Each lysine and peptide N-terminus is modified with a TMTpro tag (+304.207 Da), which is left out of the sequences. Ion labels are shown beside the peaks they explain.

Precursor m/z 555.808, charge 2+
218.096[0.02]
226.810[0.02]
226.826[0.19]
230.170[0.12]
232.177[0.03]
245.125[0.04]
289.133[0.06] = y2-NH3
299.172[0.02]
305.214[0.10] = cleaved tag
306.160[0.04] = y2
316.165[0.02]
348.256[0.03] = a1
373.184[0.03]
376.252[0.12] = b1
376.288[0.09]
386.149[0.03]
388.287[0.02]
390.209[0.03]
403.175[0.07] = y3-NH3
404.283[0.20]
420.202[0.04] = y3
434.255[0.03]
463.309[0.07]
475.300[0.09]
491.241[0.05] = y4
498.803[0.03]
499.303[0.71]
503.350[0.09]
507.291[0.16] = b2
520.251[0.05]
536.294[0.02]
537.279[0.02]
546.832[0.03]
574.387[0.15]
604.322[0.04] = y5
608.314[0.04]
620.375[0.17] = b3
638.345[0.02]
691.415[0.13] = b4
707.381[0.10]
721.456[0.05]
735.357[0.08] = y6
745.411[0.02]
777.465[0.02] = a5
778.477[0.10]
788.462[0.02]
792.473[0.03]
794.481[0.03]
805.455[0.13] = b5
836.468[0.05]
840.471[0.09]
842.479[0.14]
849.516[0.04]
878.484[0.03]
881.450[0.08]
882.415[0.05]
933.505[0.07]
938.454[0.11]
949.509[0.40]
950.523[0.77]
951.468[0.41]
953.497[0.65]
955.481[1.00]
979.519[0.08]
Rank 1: AMLANMR
P(correct): 0.90
Elemental formula: C40[13C]7H84N12[15N]2O12S2
Matched intensity: 16%
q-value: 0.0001
Likely interfering peptide: VVAFGASR [z=2] - y4 at 390.209 | b2 at 503.350 | y5 at 537.279 | b3 at 574.387 | y6 at 608.314 | y7 at 707.381 | b4 at 721.456 | b5 at 778.477 | b6 at 849.516

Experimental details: enzyme=trypsin. Instrument: Orbitrap Fusion Lumos.